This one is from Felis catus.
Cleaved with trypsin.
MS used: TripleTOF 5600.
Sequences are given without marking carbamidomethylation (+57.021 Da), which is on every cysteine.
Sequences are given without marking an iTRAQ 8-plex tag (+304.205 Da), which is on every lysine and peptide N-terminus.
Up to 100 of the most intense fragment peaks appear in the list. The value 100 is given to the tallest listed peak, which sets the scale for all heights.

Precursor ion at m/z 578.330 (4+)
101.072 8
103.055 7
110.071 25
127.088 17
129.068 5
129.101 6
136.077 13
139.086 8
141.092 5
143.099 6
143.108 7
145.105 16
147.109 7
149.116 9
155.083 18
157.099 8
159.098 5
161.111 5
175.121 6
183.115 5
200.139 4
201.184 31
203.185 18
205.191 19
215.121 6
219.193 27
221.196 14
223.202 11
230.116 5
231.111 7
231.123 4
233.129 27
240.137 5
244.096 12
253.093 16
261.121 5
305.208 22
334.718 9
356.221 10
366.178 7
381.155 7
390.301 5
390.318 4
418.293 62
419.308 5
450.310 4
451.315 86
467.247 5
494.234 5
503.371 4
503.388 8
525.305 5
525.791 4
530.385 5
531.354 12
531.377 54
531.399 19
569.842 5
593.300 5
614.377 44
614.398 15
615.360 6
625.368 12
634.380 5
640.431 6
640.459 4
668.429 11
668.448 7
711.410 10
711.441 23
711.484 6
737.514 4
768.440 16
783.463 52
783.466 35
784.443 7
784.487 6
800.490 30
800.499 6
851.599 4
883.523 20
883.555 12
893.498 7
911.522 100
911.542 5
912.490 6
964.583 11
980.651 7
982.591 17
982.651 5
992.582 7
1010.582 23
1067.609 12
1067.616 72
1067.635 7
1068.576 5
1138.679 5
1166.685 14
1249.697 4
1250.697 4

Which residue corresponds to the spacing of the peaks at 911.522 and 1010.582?
Measured gap 99.060 versus residue mass 99.068: a match to valine (V).

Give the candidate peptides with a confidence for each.
LLHDQVGVTQFGPYK [confident, 99%]

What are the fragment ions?
911.522 is b5; 451.315 is y1; 1067.616 is b7; 418.293 is b1; 531.377 is b2; 614.377 is y2; 783.466 is b4; 233.129 is PY-CO internal; 110.071 is Imm-H; 711.441 is y3; 1010.582 is b6; 883.523 is a5; 155.083 is GP internal; 982.591 is a6; 127.088 is GP-CO internal; 253.093 is HD internal; 1166.685 is b8; 136.077 is Imm-Y; 625.368 is b9-H2O²⁺; 356.221 is y3²⁺; 334.718 is b3²⁺; 101.072 is Imm-Q; 503.388 is a2; 668.448 is b3; 992.582 is b6-H2O; 893.498 is b5-H2O; 366.178 is LHD internal; 1138.679 is a8; 494.234 is LHDQ internal; 390.301 is a1; 261.121 is PY internal; 634.380 is b9²⁺; 525.305 is b7-H2O²⁺; 525.791 is b7-NH3²⁺; 1250.697 is b9-NH3; 1249.697 is b9-H2O